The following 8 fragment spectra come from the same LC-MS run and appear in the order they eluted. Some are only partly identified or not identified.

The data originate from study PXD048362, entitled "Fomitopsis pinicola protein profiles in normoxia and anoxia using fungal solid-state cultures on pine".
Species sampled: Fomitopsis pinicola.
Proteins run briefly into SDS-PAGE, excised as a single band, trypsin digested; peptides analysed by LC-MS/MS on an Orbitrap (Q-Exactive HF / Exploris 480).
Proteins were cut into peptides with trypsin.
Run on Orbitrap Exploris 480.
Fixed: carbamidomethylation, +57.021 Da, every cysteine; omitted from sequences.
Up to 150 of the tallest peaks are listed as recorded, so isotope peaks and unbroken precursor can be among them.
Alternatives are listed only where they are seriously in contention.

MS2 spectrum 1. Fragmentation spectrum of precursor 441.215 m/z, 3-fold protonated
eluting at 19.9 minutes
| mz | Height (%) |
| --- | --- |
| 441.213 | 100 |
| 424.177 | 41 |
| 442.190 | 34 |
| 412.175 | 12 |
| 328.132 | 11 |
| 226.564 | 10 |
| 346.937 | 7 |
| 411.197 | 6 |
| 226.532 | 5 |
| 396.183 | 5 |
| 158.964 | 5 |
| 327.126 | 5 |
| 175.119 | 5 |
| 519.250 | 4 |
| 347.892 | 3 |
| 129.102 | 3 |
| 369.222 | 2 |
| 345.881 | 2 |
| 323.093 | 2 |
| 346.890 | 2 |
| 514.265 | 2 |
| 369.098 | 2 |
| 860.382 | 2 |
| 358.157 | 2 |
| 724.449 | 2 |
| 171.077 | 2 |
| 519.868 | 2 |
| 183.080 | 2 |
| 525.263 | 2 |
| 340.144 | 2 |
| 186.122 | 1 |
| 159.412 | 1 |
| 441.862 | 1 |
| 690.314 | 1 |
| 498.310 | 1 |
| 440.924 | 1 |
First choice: unknown
Precursor neutral mass: 1320.623 Da

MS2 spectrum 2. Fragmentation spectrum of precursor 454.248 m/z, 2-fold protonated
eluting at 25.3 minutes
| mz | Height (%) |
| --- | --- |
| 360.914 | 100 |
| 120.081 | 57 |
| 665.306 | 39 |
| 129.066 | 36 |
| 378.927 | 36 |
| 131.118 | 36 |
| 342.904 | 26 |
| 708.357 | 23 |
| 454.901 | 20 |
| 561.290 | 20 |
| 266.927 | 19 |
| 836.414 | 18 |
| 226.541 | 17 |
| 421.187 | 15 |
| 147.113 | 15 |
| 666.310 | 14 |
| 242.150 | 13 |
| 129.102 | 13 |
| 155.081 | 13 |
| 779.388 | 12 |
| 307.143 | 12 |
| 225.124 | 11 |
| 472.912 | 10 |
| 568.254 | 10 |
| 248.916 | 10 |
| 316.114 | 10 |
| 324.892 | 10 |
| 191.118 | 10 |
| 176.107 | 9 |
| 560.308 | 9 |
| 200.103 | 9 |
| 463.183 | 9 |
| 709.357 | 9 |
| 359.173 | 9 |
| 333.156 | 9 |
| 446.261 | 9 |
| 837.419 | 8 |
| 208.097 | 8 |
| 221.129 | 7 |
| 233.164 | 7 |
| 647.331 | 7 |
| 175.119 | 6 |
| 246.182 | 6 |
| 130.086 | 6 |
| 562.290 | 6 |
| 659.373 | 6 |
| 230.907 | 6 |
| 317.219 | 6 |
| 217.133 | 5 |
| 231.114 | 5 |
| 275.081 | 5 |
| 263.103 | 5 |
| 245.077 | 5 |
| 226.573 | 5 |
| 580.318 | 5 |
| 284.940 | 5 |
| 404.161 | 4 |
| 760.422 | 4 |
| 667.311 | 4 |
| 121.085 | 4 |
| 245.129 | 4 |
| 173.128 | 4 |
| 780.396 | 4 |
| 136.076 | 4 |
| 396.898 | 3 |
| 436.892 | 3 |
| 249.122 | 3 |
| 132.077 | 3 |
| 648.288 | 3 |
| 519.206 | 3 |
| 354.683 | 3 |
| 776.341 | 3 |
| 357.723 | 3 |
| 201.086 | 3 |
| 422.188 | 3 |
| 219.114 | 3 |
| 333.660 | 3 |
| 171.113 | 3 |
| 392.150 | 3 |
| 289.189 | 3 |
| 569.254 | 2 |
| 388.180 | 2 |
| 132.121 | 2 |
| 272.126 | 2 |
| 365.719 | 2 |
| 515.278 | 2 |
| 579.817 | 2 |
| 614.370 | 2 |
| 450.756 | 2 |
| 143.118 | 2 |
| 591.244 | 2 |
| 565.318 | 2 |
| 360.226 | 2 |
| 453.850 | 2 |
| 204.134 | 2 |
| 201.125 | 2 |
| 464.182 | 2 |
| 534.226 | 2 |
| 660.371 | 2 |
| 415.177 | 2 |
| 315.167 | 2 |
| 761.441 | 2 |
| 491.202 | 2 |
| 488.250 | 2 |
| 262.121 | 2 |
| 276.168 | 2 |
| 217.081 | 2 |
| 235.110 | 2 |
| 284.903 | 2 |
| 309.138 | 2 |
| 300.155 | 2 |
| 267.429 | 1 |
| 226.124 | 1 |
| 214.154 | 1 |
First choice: FTVAEAAAK (medium, 80%)
Precursor neutral mass: 906.481 Da
Ions assigned:
* 147.113 = y1
* 289.189 = y3
* 360.226 = y4
* 560.308 = y6
* 659.373 = y7
* 760.422 = y8
* 249.122 = b2
* 129.102 = y1-H2O
* 130.086 = y1-NH3
* 201.125 = y2-NH3
* 231.114 = b2-H2O
* 221.129 = a2
* 120.081 = imm(F)
* 121.085 = imm(F) 13C
* 660.371 = y7 13C
Probably co-isolated: AGAFDEAVK (2+), giving b2 129.066, b3 200.103, y2 246.182, y3 317.219, y4 446.261, y5 561.290, b6 591.244, y6 708.357, y8 836.414

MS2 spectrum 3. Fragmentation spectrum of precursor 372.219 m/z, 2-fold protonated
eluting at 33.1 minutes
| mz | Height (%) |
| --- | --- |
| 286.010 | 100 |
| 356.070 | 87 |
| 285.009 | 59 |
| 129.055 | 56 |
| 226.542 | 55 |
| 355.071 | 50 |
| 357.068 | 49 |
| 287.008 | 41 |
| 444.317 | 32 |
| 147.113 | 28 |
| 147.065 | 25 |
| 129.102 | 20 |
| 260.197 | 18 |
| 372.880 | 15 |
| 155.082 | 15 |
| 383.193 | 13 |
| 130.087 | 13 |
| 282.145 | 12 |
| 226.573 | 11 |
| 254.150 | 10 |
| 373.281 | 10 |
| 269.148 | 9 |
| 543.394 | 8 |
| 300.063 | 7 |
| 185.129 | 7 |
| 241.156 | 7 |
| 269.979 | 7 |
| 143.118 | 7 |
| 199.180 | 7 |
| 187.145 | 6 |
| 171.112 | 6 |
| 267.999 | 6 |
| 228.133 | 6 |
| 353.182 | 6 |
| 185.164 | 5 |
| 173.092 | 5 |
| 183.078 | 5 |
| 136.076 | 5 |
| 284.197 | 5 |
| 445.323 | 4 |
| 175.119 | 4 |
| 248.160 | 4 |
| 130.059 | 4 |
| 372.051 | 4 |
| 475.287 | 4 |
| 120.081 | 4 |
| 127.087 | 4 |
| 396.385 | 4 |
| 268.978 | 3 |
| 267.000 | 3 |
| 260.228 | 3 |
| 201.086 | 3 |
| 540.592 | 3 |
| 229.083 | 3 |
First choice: no reliable match
Precursor neutral mass: 742.423 Da

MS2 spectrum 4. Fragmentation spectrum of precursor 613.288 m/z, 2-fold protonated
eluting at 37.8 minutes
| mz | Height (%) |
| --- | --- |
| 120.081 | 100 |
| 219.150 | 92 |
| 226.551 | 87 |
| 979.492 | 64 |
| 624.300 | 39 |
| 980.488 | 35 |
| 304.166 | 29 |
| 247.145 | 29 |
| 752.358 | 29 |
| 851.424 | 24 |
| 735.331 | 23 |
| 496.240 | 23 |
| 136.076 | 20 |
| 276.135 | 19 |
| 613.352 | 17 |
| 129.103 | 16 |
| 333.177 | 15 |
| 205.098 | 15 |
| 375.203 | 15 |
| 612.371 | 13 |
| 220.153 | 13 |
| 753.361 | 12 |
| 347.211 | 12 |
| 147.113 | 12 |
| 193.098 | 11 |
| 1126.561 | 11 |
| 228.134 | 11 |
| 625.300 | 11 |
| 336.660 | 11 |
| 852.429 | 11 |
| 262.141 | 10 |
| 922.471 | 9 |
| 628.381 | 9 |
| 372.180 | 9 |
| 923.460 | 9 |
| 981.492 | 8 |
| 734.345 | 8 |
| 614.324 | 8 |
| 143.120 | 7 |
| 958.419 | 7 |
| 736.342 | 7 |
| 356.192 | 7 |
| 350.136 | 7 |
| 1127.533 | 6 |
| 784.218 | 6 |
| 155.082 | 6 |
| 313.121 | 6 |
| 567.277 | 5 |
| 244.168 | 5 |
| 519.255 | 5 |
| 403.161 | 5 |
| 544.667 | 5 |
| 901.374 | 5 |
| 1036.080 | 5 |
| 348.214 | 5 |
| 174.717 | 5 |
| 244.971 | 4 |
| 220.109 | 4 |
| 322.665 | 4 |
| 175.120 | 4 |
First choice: unassigned
Precursor neutral mass: 1224.561 Da
A peptide near this m/z would explain some peaks: VFGAVQGAYADK (2+), giving y1 147.113, b2 247.145, y2 262.141, b3 304.166, y3 333.177, b4 375.203, y4 496.240, y5 567.277, y6 624.300, y7 752.358, y8 851.424

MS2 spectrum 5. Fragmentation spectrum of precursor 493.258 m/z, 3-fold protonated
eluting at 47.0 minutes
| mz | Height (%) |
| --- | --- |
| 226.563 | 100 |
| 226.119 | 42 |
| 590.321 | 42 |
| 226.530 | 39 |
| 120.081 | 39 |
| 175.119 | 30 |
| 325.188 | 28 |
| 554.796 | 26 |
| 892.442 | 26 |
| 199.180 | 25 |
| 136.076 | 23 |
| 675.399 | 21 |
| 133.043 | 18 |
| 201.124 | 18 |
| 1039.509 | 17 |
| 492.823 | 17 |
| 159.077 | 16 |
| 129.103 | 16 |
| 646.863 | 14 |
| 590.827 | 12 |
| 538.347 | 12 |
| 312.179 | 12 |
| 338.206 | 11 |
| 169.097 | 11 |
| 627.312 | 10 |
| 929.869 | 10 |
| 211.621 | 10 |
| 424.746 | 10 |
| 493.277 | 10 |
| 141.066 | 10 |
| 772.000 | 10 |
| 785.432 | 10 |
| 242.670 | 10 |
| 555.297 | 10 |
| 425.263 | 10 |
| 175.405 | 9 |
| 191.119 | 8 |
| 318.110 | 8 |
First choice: unknown
Precursor neutral mass: 1476.752 Da

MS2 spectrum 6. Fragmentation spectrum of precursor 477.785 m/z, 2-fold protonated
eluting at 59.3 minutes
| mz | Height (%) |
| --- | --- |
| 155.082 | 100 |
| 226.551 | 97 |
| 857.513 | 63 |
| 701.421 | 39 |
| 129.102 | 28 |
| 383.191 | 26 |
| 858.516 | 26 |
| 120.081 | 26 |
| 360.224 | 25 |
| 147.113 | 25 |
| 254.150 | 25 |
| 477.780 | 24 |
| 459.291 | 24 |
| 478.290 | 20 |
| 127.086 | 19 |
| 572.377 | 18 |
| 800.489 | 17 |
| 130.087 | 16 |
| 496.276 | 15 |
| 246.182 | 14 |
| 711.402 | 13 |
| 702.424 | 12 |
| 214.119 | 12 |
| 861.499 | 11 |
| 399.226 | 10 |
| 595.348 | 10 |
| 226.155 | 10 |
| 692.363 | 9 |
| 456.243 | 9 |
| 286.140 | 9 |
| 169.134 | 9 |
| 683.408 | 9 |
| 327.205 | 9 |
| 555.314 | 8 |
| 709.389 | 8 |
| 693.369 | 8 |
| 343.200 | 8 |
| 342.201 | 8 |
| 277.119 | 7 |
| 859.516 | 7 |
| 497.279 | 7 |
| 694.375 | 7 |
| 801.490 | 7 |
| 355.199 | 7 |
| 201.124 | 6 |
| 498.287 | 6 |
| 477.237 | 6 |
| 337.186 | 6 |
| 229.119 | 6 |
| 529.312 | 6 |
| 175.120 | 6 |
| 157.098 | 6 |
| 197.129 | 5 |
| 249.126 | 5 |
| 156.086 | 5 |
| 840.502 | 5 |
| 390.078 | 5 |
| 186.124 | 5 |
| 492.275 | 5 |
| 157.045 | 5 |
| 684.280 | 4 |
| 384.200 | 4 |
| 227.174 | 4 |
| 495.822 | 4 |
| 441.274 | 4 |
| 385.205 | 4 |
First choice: VPTTPPKSK (low, 45%)
Precursor neutral mass: 953.555 Da
Ions assigned:
* 147.113 = y1
* 459.291 = y4
* 197.129 = b2
* 399.226 = b4
* 496.276 = b5
* 129.102 = y1-H2O
* 130.087 = y1-NH3
* 169.134 = a2
* 497.279 = b5 13C

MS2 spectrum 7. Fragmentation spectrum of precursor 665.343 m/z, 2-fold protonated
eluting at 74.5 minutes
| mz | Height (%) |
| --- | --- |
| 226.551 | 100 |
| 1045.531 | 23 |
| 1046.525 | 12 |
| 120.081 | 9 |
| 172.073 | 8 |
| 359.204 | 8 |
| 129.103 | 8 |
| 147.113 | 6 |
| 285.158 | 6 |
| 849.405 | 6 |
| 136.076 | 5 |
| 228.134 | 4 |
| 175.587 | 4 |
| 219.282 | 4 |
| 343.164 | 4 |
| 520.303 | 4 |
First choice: NGLPVDIFDSPR (fairly high, 85%)
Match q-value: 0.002 | Protein: RNA-dependent RNA polymerase (FOMPIDRAFT_1129619, S8F561) | Protein positions: 975-986 | Precursor neutral mass: 1328.671 Da | Residues whose order the peaks leave open: N1-G2, P4-V5, D6-D9, S10-R12
Ions assigned:
* 359.204 = y3
* 849.405 = y7
* 1045.531 = y9
* 172.073 = b2
* 285.158 = b3
* 120.081 = imm(F)
* 1046.525 = y9 13C

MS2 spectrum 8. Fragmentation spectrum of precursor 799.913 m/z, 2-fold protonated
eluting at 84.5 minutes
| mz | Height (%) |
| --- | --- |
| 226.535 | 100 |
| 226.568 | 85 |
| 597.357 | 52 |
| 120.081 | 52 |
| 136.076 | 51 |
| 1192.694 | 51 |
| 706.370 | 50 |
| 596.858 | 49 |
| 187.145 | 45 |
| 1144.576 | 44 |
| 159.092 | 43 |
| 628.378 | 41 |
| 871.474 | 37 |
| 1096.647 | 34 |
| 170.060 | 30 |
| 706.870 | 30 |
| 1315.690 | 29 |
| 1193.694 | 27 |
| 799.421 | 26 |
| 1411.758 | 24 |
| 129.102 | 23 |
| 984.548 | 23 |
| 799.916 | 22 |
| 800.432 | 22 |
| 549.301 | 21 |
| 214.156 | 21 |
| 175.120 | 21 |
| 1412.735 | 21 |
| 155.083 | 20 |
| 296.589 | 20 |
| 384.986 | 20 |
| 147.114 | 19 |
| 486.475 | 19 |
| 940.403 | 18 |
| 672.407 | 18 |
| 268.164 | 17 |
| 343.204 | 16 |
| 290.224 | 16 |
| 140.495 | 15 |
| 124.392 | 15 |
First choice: unidentified
Precursor neutral mass: 1597.811 Da